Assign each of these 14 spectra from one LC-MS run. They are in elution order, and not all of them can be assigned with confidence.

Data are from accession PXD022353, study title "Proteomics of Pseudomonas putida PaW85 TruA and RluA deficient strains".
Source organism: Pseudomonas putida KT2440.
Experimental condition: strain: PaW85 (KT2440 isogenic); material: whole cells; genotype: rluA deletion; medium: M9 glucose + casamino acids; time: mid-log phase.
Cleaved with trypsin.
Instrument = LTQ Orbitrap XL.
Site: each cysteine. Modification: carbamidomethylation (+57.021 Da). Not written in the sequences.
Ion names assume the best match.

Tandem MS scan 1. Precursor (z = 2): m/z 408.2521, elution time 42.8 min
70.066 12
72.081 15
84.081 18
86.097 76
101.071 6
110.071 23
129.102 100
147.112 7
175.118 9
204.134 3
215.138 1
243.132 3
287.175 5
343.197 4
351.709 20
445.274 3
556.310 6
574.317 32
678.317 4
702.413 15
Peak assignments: {"y1+": 147.112, "y2+": 204.134, "y5+": 574.317, "y1-H2O+": 129.102, "y5-H2O+": 556.310, "Imm-K-NH3": 84.081, "Imm-L/I": 86.097, "Imm-Q": 101.071}
Suggested sequence: KLQLEGK
Certainty: tentative
Alternatives: KLELQGK - speculative
Different peptides fit this precursor.

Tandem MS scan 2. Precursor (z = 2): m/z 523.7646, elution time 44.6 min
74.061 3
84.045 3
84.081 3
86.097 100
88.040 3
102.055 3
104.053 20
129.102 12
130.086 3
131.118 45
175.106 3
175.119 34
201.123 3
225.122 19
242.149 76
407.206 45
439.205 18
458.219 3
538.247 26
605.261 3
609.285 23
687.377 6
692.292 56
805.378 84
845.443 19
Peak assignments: {"y1+": 175.119, "y5+": 605.261, "y6+": 692.292, "y7+": 805.378, "b2+": 242.149, "y8-H2O++": 458.219, "b2-NH3+": 225.122, "internal IS": 201.123, "Imm-Q-NH3": 84.045, "Imm-L/I": 86.097, "Imm-D": 88.040}
Suggested sequence: LQISSNNDR
Certainty: good
Alternatives: none found
PTMs: none
Elemental formula: C41H71N15O17
Monoisotopic mass: 1045.5152 Da
Precursor error: -0.6 ppm
Cleavages seen: 4 of 8
Protein match: Uncharacterized protein (PP_4115, Q88FI1)

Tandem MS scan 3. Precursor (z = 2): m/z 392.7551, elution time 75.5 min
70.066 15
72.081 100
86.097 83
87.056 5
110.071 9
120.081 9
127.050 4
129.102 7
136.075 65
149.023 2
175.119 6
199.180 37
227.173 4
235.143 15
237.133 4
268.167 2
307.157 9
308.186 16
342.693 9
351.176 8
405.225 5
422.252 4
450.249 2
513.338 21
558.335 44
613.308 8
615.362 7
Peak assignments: no ion series assigned
Suggested sequence: unknown

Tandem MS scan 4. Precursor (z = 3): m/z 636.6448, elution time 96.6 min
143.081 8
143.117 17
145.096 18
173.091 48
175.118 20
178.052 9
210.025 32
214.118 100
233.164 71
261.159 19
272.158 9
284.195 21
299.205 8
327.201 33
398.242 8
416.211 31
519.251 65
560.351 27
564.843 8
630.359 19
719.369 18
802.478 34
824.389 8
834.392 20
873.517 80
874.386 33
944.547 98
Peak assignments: {"y1+": 175.118, "y4+": 519.251, "y6+": 719.369, "y7+": 834.392, "y14++": 824.389, "b2+": 261.159, "a2+": 233.164, "internal SISQ": 416.211}
Suggested sequence: LFVYHAQSQDSISQER
Certainty: tentative
Alternatives: LFVYHAQSQDSLSQER - tentative
These differ only by I and L, which have the same mass.
Further peaks fit a co-eluting peptide: AAALAAEITGVRK/2 at m/z 635.87, with b2+ 143.081, b3+ 214.118, b4+ 327.201, b5+ 398.242, y5+ 560.351, y7+ 802.478, y8+ 873.517, y9+ 944.547

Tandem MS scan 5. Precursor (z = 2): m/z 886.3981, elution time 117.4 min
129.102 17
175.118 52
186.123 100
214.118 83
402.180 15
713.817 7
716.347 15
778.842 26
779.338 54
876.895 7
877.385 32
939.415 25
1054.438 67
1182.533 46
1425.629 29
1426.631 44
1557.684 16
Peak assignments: no ion series assigned
Suggested sequence: no peptide assigned

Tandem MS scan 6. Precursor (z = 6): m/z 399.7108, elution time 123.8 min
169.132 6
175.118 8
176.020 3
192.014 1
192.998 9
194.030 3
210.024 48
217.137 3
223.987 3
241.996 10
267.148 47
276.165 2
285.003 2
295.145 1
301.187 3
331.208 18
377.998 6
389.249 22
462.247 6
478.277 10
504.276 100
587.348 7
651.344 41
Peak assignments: no ion series assigned
Suggested sequence: unidentified

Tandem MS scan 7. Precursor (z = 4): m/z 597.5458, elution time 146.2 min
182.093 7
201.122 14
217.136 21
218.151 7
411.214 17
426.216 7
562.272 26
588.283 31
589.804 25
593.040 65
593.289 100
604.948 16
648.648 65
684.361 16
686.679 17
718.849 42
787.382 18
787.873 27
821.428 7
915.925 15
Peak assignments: no ion series assigned
Suggested sequence: unidentified

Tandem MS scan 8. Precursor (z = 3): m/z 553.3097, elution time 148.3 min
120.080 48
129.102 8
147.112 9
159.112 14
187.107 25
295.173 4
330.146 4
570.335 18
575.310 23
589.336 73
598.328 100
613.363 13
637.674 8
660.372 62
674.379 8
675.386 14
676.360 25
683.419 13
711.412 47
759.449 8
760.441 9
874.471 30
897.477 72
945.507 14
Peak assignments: {"y1+": 147.112, "y4+": 589.336, "y4++": 295.173, "y5+": 660.372, "y6+": 759.449, "y7+": 874.471, "y1-H2O+": 129.102, "a2+": 187.107}
Suggested sequence: VDLLTELDVAWKQK
Certainty: good
Alternatives: none found
PTMs: none
Elemental formula: C76H124N18O23
Monoisotopic mass: 1656.9087 Da
Precursor error: -0.8 ppm
Cleavages seen: 5 of 13
Protein match: DUF1302 family protein (DKY63_09200, A0A2Z4RTK8)

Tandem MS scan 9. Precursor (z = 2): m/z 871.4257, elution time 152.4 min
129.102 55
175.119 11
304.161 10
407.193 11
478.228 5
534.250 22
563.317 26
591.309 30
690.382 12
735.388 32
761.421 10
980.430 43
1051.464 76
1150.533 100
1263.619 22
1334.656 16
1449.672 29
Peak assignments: {"y1+": 175.119, "y2+": 304.161, "y4+": 534.250, "y8+": 980.430, "y9+": 1051.464, "y10+": 1150.533, "y11+": 1263.619, "y12+": 1334.656, "y13+": 1449.672, "b3+": 407.193, "b4+": 478.228, "b5+": 591.309, "b6+": 690.382, "b7+": 761.421, "a5+": 563.317}
Suggested sequence: KYDAIVASMIDTEER at M+1
Certainty: good
Alternatives: none found
PTMs: none
Elemental formula: C74H121N19O27S
Monoisotopic mass: 1739.8400 Da
Cleavages seen: 9 of 14

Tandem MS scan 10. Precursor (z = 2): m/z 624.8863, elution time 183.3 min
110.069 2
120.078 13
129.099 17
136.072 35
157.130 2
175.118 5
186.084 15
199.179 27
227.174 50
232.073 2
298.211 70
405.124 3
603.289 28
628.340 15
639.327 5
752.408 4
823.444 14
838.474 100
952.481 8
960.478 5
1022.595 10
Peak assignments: {"y6+": 628.340, "y8+": 838.474, "y10+": 1022.595, "b2+": 227.174, "b3+": 298.211, "a2+": 199.179}
Suggested sequence: LLALPLPEGVRA
Certainty: good
Alternatives: none found
PTMs: none
Elemental formula: C58H101N15O15
Monoisotopic mass: 1247.7602 Da
Precursor error: -1.7 ppm
Cleavages seen: 4 of 11
Protein match: Heme biosynthesis protein (PP_0189, Q88RE2)

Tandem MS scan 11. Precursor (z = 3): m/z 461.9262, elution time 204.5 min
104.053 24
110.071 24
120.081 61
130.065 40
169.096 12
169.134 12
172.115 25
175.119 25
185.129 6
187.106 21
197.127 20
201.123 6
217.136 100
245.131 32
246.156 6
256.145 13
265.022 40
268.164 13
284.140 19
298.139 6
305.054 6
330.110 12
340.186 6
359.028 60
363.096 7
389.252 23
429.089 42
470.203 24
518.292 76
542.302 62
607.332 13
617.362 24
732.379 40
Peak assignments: {"y1+": 175.119, "y3+": 389.252, "y4+": 518.292, "y5+": 617.362, "y6+": 732.379, "b2+": 185.129, "internal PWAD": 470.203}
Suggested sequence: IALPWADVETLR
Certainty: good
Alternatives: none found
PTMs: none
Elemental formula: C64H102N16O18
Monoisotopic mass: 1382.7558 Da
Precursor error: +0.7 ppm
Cleavages seen: 6 of 11
Protein match: Adenine deaminase (PP_0591, Q88QA3)

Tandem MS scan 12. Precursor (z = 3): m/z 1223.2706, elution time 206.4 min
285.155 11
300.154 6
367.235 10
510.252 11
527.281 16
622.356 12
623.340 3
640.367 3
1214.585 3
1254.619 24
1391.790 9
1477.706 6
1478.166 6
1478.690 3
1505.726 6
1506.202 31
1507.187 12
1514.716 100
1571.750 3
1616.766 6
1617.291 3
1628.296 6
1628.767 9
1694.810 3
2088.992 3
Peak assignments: {"y12+": 1254.619, "y19+": 2088.992, "y28++": 1514.716, "y30++": 1628.296, "b3+": 300.154, "b5+": 527.281, "b6+": 640.367, "y28-H2O++": 1505.726, "y28-NH3++": 1506.202, "b5-NH3+": 510.252, "b6-H2O+": 622.356, "b6-NH3+": 623.340, "internal GIN": 285.155}
Suggested sequence: ELGINLPNTSNAQQVFNTCQALGGGNWDHSALIK
Certainty: tentative
Alternatives: none found

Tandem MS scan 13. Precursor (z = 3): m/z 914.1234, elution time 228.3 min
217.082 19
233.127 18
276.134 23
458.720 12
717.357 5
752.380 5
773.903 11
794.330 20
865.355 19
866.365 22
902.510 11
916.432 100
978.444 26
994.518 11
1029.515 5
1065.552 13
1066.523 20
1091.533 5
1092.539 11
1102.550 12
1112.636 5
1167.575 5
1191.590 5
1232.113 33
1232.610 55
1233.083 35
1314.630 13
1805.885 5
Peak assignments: {"y9+": 1066.523, "b3+": 276.134, "b14++": 773.903, "b16+": 1805.885, "b22++": 1233.083}
Suggested sequence: FGAHGQITLVNHRDQMSTRPM[Oxidation]ATR
Certainty: speculative
Alternatives: FGAHGQITLVNHRDQM[Oxidation]STRPMATR - speculative
Too few site-determining ions to place the modification firmly.

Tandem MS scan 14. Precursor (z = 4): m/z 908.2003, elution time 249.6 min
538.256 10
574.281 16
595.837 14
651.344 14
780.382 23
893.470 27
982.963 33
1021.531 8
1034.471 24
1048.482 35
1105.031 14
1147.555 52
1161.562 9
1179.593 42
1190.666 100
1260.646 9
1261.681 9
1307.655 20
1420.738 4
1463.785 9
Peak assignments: no ion series assigned
Suggested sequence: unassigned